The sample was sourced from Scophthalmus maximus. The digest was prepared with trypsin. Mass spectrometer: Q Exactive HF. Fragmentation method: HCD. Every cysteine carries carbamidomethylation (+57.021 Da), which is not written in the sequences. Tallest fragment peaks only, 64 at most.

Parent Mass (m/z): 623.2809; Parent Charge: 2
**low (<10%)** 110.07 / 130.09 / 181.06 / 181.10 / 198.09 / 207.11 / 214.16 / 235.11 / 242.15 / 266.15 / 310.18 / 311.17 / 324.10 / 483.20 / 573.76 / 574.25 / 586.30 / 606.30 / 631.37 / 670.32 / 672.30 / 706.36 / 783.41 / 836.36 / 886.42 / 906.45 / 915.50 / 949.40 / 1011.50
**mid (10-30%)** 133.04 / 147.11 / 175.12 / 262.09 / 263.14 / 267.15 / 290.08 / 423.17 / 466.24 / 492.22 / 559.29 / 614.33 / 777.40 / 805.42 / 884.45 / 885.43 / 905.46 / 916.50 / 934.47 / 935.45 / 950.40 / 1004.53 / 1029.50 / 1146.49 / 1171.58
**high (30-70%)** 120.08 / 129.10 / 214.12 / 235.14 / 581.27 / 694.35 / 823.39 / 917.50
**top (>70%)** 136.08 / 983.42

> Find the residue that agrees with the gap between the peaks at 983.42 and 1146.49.
A difference of 163.07 is observed; it matches tyrosine (Y), residue mass 163.06.

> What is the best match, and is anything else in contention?
VYCEIDSFGR
Reliability: firm

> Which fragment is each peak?
  120.08 imm. F
  133.04 imm. C(cam)
  136.08 imm. Y
  175.12 y1
  207.11 int(SF-CO)
  235.11 int(SF)
  235.14 a2
  262.09 int(CE-CO)
  263.14 b2
  290.08 int(CE)
  324.10 int(YC)
  423.17 b3
  466.24 y4
  483.20 y8-H2O^2
  492.22 y8^2
  581.27 y5
  694.35 y6
  823.39 y7
  983.42 y8
  1146.49 y9

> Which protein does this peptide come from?
Fibrinogen C-terminal domain-containing protein (F2P81_010077, A0A6A4STC1), residues 264 to 273; number of other genes with the same peptide: 2.